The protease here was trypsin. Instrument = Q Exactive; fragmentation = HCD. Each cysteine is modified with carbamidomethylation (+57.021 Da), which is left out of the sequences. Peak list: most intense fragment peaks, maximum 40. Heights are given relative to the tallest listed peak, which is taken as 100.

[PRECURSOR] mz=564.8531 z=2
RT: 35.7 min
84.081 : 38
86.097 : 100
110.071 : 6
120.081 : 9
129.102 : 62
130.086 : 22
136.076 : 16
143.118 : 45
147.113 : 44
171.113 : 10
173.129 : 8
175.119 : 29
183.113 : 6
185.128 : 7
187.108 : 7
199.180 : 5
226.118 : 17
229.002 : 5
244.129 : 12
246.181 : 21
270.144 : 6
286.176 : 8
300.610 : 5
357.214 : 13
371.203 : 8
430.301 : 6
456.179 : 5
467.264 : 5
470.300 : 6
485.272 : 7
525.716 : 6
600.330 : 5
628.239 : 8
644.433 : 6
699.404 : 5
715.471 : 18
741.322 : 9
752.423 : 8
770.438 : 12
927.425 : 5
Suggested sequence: GIDKATIAIVK [99%]
Modifications: none; Molecular formula: C51H93N13O15; Precursor mass error: +0.2 ppm; Intensity explained: 72%; Bonds covered: 7 of 10; Neutral mass: 1127.692 Da; Order not fixed by the main ion series: G1-I2, D3-K4, T6-I7
Peaks accounted for: 147.113 [y1]; 246.181 [y2]; 430.301 [y4]; 644.433 [y6]; 715.471 [y7]; 171.113 [b2]; 485.272 [b5]; 699.404 [b7]; 770.438 [b8]; 129.102 [y1-H2O]; 130.086 [y1-NH3]; 467.264 [b5-H2O]; 752.423 [b8-H2O]; 143.118 [a2]; 185.128 [int IA]; 244.129 [int DK]; 286.176 [int ATI]; 357.214 [int IDK]; 84.081 [imm(K-NH3)]; 86.097 [imm(L/I)]